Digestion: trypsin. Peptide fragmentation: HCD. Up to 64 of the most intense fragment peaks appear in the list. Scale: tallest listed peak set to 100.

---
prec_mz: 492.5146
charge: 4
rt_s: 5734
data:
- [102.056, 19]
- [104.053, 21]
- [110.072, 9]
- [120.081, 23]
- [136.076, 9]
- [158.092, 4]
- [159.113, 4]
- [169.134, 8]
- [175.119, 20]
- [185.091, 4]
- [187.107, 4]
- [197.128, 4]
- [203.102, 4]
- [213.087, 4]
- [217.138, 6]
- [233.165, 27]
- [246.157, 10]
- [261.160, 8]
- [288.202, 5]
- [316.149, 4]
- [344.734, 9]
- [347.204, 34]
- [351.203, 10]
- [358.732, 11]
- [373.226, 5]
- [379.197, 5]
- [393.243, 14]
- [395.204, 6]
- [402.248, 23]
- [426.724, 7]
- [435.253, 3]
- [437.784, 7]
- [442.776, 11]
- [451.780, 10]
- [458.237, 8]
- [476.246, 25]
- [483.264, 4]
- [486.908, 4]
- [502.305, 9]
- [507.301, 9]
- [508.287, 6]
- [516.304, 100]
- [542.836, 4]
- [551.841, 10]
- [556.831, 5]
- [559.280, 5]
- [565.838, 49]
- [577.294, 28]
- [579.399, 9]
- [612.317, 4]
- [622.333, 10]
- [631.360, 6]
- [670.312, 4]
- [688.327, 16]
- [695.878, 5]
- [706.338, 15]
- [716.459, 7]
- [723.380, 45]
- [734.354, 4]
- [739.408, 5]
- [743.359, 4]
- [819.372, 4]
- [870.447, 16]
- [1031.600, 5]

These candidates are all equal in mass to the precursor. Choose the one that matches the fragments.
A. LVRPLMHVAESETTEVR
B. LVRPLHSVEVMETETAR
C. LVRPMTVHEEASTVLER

Chosen: B (LVRPLHSVEVMETETAR). b and y ion matches: 3 for A, 16 for B and 2 for C.

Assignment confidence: 0.99
Ions assigned:
  516.304 b9++
  565.838 b10++
  347.204 y3
  577.294 y5
  476.246 y4
  402.248 b7++
  104.053 immonium M
  175.119 y1
  102.056 immonium E
  688.327 y6-H2O
  706.338 y6
  393.243 b7-H2O++
  442.776 b8-H2O++
  358.732 b6++
  451.780 b8++
  246.157 y2
  507.301 b9-H2O++
  110.072 immonium H
  579.399 b5
  458.237 y4-H2O
  716.459 b6
  631.360 b11++
  1031.600 b9
  556.831 b10-H2O++
  695.878 b12++
  559.280 y5-H2O
  316.149 int. SVE
  159.113 int. SV-CO
  158.092 y1-NH3
  819.372 y7-H2O
  187.107 int. SV
Apparently also in the isolation window: IFTNLYGR/2 at m/z 492.27, with b2 261.160, y3 395.204, y4 508.287, y5 622.333, y6 723.380, y7 870.447